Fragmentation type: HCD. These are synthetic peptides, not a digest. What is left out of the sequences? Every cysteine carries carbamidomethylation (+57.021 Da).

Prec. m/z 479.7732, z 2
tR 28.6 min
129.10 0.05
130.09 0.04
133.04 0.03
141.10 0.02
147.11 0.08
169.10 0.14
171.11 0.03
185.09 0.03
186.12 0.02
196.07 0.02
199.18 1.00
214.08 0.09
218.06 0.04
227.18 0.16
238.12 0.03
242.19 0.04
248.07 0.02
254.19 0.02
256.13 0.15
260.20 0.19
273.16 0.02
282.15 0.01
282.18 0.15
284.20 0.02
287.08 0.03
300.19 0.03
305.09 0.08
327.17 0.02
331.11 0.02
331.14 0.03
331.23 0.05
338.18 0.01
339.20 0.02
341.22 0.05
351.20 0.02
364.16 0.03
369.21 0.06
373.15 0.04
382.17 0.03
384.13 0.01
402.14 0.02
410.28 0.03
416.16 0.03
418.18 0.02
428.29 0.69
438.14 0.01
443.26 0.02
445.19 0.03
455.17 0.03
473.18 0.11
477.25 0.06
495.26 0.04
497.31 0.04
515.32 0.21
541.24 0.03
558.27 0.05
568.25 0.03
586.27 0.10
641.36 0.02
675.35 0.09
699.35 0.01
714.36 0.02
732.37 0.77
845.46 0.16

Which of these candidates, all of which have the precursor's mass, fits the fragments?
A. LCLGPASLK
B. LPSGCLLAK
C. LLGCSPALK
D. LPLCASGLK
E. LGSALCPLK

Candidate C.

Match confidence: near certain, 99%
Peaks accounted for:
y1 +K 147.11
y2 +L 260.20
y3 +A 331.23
y4 +P 428.29
y5 +S 515.32
y6 +C 675.35
y6(2+) 338.18
y7 +G 732.37
y8 +L 845.46
b2 +LL 227.18
b3 +G 284.20
b7 699.35
y1-H2O 129.10
y1-NH3 130.09
y2-H2O 242.19
y4-H2O 410.28
y5-H2O 497.31
y7-H2O 714.36
a2 199.18
internal-PA-CO 141.10
internal-PA 169.10
internal-LG 171.11
internal-SP 185.09
internal-GC 218.06
internal-SPA-H2O 238.12
internal-CS 248.07
internal-SPA 256.13
internal-PAL 282.18
internal-GCS-H2O 287.08
internal-GCS 305.09
internal-LGC 331.14
internal-SPAL 369.21
internal-GCSP 402.14
internal-CSPA 416.16
internal-LGCS 418.18
immonium C(cam) 133.04